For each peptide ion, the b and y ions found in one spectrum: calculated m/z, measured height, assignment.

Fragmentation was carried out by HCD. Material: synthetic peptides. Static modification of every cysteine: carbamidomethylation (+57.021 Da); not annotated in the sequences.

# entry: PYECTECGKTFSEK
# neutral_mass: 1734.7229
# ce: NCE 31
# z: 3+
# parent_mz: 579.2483
mass/charge | height % | assignment
:--- | :--- | :---
147.113 | 30 | y1+
261.123 | 42 | b2+
276.155 | 9 | y2+
363.187 | 17 | y3+
370.203 | 2 | y6++
390.166 | 19 | b3+
398.714 | 4 | y7++
478.729 | 21 | y8++
510.256 | 11 | y4+
543.250 | 8 | y9++
550.197 | 9 | b4+
593.774 | 16 | y10++
611.304 | 34 | y5+
613.744 | 3 | b10++
651.244 | 6 | b5+
673.789 | 65 | y11++
687.279 | 2 | b11++
730.795 | 7 | b12++
738.311 | 100 | y12++
780.287 | 9 | b6+
795.316 | 3 | b13++
796.420 | 28 | y7+
819.842 | 99 | y13++
956.451 | 31 | y8+
997.339 | 1 | b8+
1085.493 | 12 | y9+
1125.434 | 1 | b9+
1186.541 | 14 | y10+
1346.572 | 7 | y11+

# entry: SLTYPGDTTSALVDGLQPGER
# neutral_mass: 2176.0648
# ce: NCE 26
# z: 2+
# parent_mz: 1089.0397
mass/charge | height % | assignment
:--- | :--- | :---
175.119 | 5 | y1+
201.123 | 10 | b2+
302.171 | 33 | b3+
361.183 | 2 | y3+
458.236 | 67 | y4+
465.234 | 4 | b4+
562.287 | 1 | b5+
586.294 | 19 | y5+
699.378 | 2 | y6+
734.336 | 2 | b7+
756.400 | 28 | y7+
835.383 | 2 | b8+
856.926 | 100 | y17++
871.427 | 27 | y8+
938.458 | 32 | y18++
970.495 | 21 | y9+
988.982 | 3 | y19++
1023.463 | 1 | b10+
1083.579 | 15 | y10+
1094.500 | 2 | b11+
1154.616 | 10 | y11+
1207.584 | 2 | b12+
1241.648 | 10 | y12+
1306.652 | 1 | b13+
1342.696 | 10 | y13+
1443.744 | 9 | y14+
1558.771 | 2 | y15+
1591.785 | 1 | b16+
1615.792 | 5 | y16+
1712.845 | 49 | y17+
1719.844 | 2 | b17+
1875.908 | 1 | y18+

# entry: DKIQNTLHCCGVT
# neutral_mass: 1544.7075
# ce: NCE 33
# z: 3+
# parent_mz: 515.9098
mass/charge | height % | assignment
:--- | :--- | :---
110.071 | 10 | imm(H)
120.066 | 100 | y1+
219.134 | 3 | y2+
244.129 | 17 | b2+
300.161 | 1 | b5++
350.685 | 3 | b6++
357.213 | 11 | b3+
475.756 | 5 | b8++
485.272 | 5 | b4+
555.772 | 11 | b9++
599.315 | 3 | b5+
635.787 | 13 | b10++
664.298 | 35 | b11++
713.832 | 3 | b12++
813.446 | 3 | b7+
950.505 | 8 | b8+

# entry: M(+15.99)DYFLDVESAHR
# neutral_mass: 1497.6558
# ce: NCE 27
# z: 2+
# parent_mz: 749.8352
mass/charge | height % | assignment
:--- | :--- | :---
175.119 | 16 | y1+
263.070 | 59 | b2+
312.178 | 11 | y2+
383.215 | 10 | y3+
426.133 | 98 | b3+
463.738 | 3 | y8++
470.247 | 29 | y4+
537.272 | 3 | y9++
573.201 | 29 | b4+
599.290 | 43 | y5+
618.804 | 22 | y10++
676.318 | 3 | y11++
686.285 | 11 | b5+
698.358 | 43 | y6+
801.312 | 10 | b6+
813.385 | 100 | y7+
900.381 | 5 | b7+
926.469 | 90 | y8+
1029.423 | 3 | b8+
1073.537 | 76 | y9+
1236.601 | 21 | y10+
1324.551 | 2 | b11+
1351.628 | 6 | y11+

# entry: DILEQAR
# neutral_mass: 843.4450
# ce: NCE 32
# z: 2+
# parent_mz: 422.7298
mass/charge | height % | assignment
:--- | :--- | :---
175.119 | 13 | y1+
229.118 | 14 | b2+
246.156 | 4 | y2+
374.215 | 19 | y3+
503.257 | 35 | y4+
616.341 | 100 | y5+
729.425 | 2 | y6+